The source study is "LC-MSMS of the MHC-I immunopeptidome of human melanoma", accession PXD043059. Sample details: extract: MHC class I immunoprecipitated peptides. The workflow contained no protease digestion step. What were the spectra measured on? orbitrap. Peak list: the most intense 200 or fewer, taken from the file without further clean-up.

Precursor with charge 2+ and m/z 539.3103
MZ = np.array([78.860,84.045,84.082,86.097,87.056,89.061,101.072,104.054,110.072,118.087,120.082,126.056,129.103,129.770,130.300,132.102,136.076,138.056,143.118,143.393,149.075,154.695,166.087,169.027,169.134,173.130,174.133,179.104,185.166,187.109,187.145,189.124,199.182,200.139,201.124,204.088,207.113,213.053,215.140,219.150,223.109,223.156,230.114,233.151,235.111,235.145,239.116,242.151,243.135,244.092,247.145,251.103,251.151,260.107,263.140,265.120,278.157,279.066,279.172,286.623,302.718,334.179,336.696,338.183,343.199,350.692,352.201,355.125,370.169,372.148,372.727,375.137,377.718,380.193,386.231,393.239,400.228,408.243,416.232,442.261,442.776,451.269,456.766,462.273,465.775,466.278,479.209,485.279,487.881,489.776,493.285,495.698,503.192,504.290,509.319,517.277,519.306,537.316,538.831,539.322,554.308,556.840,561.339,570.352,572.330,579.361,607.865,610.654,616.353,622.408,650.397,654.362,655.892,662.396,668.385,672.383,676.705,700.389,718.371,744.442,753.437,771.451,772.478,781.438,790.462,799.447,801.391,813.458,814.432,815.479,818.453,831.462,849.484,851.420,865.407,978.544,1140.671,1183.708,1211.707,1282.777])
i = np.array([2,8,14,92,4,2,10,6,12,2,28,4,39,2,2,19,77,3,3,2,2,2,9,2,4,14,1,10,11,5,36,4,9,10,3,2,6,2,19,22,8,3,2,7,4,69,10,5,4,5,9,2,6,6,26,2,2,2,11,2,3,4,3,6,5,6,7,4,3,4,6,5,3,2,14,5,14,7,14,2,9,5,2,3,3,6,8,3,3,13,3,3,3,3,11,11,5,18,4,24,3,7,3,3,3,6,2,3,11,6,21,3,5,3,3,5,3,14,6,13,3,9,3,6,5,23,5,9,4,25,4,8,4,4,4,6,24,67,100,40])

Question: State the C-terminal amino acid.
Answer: The residue is phenylalanine (F).

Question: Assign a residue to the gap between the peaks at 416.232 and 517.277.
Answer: The difference is 101.045, which corresponds to threonine (T), residue mass 101.048.

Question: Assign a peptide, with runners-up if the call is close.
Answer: VYAKVTHLF
Confidence in the match: 0.99
Next best: none

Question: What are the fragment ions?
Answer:
| m/z | ion |
|---|---|
| 86.097 | imm. L/I |
| 136.076 | imm. Y |
| 235.145 | a2 |
| 120.082 | imm. F |
| 263.140 | b2 |
| 815.479 | y7 |
| 799.447 | b7 |
| 84.082 | imm. K-17 |
| 400.228 | b7^2 |
| 416.232 | y3 |
| 744.442 | y6 |
| 489.776 | y8^2 |
| 110.072 | imm. H |
| 616.353 | y5 |
| 279.172 | y2 |
| 517.277 | y4 |
| 166.087 | y1 |
| 771.451 | a7 |
| 352.201 | int THL |
| 408.243 | y7^2 |
| 978.544 | y8 |
| 338.183 | int VTH |
| 781.438 | b7-18 |
| 466.278 | int KVTH |
| 372.727 | y6^2 |
| 451.269 | int VTHL |
| 334.179 | b3 |
| 662.396 | b6 |
| 462.273 | b4 |
| 561.339 | b5 |
| 456.766 | b8^2 |

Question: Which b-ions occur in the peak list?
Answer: b2, b3, b4, b5, b6, b7 and b8.